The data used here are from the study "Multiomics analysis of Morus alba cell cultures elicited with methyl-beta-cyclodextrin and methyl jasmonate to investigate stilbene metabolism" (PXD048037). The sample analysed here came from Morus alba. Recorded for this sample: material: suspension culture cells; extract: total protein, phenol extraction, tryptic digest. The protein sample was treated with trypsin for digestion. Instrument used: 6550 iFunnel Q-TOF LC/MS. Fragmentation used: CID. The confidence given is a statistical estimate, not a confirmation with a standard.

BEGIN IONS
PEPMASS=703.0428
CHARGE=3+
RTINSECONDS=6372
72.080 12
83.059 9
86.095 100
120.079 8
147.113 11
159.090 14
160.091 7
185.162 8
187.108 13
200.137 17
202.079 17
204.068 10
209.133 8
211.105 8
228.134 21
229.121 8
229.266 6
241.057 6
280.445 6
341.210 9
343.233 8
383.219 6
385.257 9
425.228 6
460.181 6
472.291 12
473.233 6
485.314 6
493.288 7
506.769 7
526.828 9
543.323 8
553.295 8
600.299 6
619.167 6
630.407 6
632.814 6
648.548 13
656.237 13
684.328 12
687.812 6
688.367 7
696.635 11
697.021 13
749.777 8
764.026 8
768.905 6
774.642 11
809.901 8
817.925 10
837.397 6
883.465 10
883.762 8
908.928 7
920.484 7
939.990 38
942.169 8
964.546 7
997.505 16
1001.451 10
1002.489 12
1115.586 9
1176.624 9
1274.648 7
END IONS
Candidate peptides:
#1 IDLEWVHVLSEGWASPIR (prob. 0.90)
Mods: none
Molecular formula: C98H147N25O27
Theoretical neutral mass: 2106.0898 Da
Precursor error: +7.9 ppm
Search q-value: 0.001
From protein: sulfate adenylyltransferase (L484_013341, W9RXT4)
Precursor neutral mass: 2106.107 Da
Peaks accounted for:
72.080  V immonium
86.095  L/I immonium
159.090  W immonium
211.105  b2-H2O
228.134  y4-NH3²⁺
229.121  b2
385.257  y3
460.181  internal SEGW
472.291  y4
543.323  y5
553.295  b9²⁺
697.021  p-H2O³⁺
883.465  y15²⁺
939.990  y16²⁺
997.505  y17²⁺
1002.489  y9
1115.586  y10